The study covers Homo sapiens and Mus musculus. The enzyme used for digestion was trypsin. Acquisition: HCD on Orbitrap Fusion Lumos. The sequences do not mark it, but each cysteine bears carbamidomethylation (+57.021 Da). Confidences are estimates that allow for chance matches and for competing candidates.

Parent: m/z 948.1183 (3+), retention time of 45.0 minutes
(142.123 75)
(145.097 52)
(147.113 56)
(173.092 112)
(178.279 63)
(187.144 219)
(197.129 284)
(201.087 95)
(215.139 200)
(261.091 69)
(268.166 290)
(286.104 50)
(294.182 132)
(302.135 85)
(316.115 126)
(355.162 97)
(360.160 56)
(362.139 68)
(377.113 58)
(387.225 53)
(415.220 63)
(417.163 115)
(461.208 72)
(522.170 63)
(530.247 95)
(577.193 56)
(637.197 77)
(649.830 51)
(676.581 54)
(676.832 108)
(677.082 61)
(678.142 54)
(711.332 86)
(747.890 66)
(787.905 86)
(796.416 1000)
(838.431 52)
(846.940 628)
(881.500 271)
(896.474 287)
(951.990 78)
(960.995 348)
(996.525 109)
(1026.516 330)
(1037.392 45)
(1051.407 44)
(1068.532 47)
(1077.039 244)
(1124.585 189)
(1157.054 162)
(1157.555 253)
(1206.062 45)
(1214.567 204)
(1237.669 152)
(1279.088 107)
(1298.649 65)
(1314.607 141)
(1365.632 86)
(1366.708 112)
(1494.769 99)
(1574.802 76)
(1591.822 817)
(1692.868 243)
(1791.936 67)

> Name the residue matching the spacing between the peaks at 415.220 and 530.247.
Measured gap 115.027 versus residue mass 115.027: a match to aspartate (D).

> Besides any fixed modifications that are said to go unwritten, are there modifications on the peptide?
None to report.

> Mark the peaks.
147.113 is y1 | 294.182 is y2 | 881.500 is y7 | 996.525 is y8 | 1124.585 is y9 | 1237.669 is y10 | 1366.708 is y11 | 1494.769 is y13 | 747.890 is y13^2 | 1591.822 is y14 | 796.416 is y14^2 | 1692.868 is y15 | 846.940 is y15^2 | 1791.936 is y16 | 896.474 is y16^2 | 960.995 is y17^2 | 1026.516 is y18^2 | 1077.039 is y19^2 | 1157.054 is y20^2 | 1214.567 is y21^2 | 1279.088 is y22^2 | 1314.607 is y23^2 | 215.139 is b2 | 415.220 is b4 | 530.247 is b5 | 1051.407 is b9 | 1574.802 is y14-NH3 | 787.905 is y14-NH3^2 | 838.431 is y15-NH3^2 | 951.990 is y17-H2O^2 | 1068.532 is y19-NH3^2 | 1206.062 is y21-NH3^2 | 197.129 is b2-H2O | 268.166 is b3-H2O | 187.144 is a2 | 387.225 is a4 | 145.097 is int(TA-CO) | 173.092 is int(TA) | 201.087 is int(AE) | 261.091 is int(ME) | 302.135 is int(TAE) | 316.115 is int(AED) | 355.162 is int(PGAE) | 360.160 is int(MEV) | 362.139 is int(TME) | 377.113 is int(DCT) | 417.163 is int(TAED) | 461.208 is int(TMEV) | 522.170 is int(CTME) | 1157.555 is y20^2 M+1

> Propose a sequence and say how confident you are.
ITAEDCTMEVTPGAEIQDGRFNLFK (99%)

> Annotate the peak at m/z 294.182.
m/z: 294.182 | Ion: y2 | Description: the last 2 residues (FK), charge 1+

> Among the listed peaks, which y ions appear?
y1, y2, y7, y8, y9, y10, y11, y13, y14, y15, y16, y17, y18, y19, y20, y21, y22 and y23.

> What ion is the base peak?
The peak at m/z 796.416 comes from y14^2, that is, the last 14 residues (PGAEIQDGRFNLFK), charge 2+.